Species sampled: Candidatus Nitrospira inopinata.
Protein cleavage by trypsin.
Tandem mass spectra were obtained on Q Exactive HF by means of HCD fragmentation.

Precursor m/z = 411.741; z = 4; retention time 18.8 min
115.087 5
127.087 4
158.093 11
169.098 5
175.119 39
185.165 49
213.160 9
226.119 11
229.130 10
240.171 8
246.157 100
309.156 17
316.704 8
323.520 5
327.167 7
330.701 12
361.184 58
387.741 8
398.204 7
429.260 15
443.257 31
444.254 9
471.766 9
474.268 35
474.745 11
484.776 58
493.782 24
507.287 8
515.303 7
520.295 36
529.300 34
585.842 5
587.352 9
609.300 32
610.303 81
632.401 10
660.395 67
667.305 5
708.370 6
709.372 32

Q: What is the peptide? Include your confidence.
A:
  IVRGPHPQTAILDAR, probability 0.99

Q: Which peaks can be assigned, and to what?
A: 158.093 -> y(1)-NH3, 175.119 -> y(1), 185.165 -> a(2), 213.160 -> b(2), 226.119 -> internal PQ, 229.130 -> y(2)-NH3, 246.157 -> y(2), 309.156 -> internal PQT-H2O, 327.167 -> internal PQT, 330.701 -> b(6)^2, 361.184 -> y(3), 398.204 -> internal PQTA, 443.257 -> b(8)^2, 444.254 -> y(8)^2, 474.268 -> y(4), 484.776 -> b(9)-H2O^2, 493.782 -> b(9)^2, 520.295 -> b(10)-H2O^2, 529.300 -> b(10)^2, 585.842 -> b(11)^2, 587.352 -> y(5), 632.401 -> a(6), 660.395 -> b(6)

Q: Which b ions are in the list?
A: b2, b6, b8, b9, b10 and b11.

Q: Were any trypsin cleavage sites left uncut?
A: 1 in total, after R3.

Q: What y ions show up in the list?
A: y1, y2, y3, y4, y5 and y8.